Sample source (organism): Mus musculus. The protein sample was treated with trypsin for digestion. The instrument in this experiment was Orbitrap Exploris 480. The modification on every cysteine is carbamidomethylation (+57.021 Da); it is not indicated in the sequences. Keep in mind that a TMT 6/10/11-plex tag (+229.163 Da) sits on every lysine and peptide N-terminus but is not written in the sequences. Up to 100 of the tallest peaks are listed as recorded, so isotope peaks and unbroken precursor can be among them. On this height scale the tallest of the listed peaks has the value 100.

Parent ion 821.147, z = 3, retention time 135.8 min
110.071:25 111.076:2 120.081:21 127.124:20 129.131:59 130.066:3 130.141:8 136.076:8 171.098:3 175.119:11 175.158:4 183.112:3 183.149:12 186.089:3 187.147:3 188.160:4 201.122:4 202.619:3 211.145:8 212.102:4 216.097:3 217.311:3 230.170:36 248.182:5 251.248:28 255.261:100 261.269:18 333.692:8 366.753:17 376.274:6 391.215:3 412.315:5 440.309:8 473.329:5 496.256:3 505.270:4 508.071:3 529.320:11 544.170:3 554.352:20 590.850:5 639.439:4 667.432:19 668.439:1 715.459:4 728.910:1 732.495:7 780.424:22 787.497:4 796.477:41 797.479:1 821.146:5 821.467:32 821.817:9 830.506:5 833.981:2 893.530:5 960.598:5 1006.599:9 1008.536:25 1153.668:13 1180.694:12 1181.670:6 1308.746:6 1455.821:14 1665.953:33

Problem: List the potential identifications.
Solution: PINLEPIFQGYIDSLKR - confident, 99%

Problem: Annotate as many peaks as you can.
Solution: 175.119 (y1), 732.495 (y4), 366.753 (y4^2), 960.598 (y6), 1180.694 (y8), 590.850 (y8^2), 1308.746 (y9), 1455.821 (y10), 1665.953 (y12), 440.309 (b2), 554.352 (b3), 667.432 (b4), 796.477 (b5), 893.530 (b6), 1006.599 (b7), 1153.668 (b8), 715.459 (y4-NH3), 830.506 (y5-NH3), 412.315 (a2), 639.439 (a4), 821.146 (parent^3), 183.112 (internal SL-H2O), 183.149 (internal PI-CO), 186.089 (internal QG), 201.122 (internal SL), 211.145 (internal PI), 120.081 (imm F), 136.076 (imm Y), 230.170 (tag ion), 127.124 (reporter), 129.131 (reporter), 130.141 (reporter), 668.439 (b4 iso1), 797.479 (b5 iso1)